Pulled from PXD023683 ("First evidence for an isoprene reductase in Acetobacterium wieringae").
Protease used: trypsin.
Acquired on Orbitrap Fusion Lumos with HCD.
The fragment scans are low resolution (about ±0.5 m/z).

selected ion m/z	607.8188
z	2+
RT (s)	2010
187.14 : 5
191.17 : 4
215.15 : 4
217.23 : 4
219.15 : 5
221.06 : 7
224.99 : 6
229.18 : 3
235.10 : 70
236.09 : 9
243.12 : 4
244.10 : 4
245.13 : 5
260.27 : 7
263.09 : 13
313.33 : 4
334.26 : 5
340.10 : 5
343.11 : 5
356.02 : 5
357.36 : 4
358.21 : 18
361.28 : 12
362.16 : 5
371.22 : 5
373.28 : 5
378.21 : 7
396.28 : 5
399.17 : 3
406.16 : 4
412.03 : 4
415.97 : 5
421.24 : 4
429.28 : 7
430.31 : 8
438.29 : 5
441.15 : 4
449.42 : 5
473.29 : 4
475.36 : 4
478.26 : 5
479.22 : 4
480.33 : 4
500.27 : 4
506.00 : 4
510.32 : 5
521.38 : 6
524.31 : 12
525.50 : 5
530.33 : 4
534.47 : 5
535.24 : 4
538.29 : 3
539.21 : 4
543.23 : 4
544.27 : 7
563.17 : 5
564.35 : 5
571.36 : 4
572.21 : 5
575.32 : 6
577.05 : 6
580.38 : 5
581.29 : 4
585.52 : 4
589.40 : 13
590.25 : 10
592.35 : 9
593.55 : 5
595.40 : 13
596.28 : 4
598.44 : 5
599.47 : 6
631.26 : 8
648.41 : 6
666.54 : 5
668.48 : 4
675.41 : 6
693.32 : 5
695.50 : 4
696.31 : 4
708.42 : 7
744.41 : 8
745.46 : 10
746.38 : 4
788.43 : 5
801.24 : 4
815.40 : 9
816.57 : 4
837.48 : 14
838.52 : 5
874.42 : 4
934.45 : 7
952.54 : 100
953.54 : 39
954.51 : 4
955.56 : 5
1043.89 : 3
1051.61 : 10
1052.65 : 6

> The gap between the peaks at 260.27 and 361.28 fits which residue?
A gap of 101.01 fits threonine (T), residue mass 101.05.

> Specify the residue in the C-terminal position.
It is lysine (K).

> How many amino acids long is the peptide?
It contains 10 residues.

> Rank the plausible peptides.
  YVDEIAYTLK, 0.99

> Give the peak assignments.
235.10 is a2, 245.13 is b2-H2O, 260.27 is y2, 263.09 is b2, 361.28 is y3, 378.21 is b3, 524.31 is y4, 525.50 is y4 iso1, 592.35 is a5, 595.40 is y5, 596.28 is y5 iso1, 708.42 is y6, 837.48 is y7, 838.52 is y7 iso1, 952.54 is y8, 953.54 is y8 iso1, 955.56 is b8, 1051.61 is y9, 1052.65 is y9 iso1

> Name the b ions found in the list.
b2, b3 and b8.

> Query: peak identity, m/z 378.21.
m/z 378.21 is labelled b3, which refers to the first 3 residues (YVD), charge 1+.